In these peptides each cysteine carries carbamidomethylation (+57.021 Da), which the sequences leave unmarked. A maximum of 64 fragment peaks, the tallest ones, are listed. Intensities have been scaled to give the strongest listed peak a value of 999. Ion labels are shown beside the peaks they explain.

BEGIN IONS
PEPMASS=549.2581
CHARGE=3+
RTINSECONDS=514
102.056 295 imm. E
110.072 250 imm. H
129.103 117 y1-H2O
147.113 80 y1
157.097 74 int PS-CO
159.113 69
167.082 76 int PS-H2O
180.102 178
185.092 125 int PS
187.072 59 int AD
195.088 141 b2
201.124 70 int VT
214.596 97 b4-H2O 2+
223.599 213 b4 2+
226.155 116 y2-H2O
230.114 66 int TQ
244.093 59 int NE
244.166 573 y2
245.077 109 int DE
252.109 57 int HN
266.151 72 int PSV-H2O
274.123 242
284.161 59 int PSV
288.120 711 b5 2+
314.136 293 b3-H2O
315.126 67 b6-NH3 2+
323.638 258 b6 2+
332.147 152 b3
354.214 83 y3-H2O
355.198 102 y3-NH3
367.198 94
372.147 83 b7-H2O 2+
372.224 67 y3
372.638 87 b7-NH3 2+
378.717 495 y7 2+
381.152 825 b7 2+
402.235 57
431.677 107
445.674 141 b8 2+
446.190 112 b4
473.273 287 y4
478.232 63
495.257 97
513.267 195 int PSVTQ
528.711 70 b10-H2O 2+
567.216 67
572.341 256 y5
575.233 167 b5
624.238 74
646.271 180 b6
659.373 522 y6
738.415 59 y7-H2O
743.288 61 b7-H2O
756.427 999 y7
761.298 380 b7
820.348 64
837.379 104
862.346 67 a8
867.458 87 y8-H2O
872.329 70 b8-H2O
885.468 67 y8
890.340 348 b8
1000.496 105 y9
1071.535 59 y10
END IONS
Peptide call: HGHNEADEPSVTQPK (99%)
PTMs: none
Monoisotopic mass: 1644.7492 Da
Backbone bonds with an ion: 13 of 14
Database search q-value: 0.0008

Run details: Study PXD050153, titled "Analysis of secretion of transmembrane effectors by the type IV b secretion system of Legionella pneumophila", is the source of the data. Derived from Legionella pneumophila. Enzyme: trypsin. Instrument: Q Exactive, HCD.